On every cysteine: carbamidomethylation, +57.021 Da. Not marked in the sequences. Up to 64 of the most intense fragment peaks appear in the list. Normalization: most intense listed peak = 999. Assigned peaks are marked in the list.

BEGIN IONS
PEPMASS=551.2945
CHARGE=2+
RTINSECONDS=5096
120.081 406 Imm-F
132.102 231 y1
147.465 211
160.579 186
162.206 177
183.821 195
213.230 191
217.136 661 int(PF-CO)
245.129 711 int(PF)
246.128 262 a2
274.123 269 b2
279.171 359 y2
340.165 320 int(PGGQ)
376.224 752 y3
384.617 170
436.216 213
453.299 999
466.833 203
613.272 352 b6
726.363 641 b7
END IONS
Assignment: LCPGGQLPFL (confidence 0.99)
PTMs: only the fixed ones; Elemental formula: C51H80N12O13S; Theoretical neutral mass: 1100.5689 Da; Intensity explained: 66%; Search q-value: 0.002; Protein's organism: Homo sapiens; Specificity: one end was not made by the enzyme

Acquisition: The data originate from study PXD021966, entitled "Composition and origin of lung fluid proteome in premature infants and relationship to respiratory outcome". Sampled organism(s): Homo sapiens. Global proteomics of tracheal aspirate and plasma from intubated extremely premature infants with lung injury, to find the composition and origin of lung fluid proteins and candidate biomarkers of later respiratory outcome. This deposit contains tracheal aspirate and plasma runs from different infants. Recorded for this sample: material: tracheal aspirate; clinical group: intubated premature infant with lung injury. Protease: trypsin. Precursors were fragmented using HCD; instrument: Q Exactive.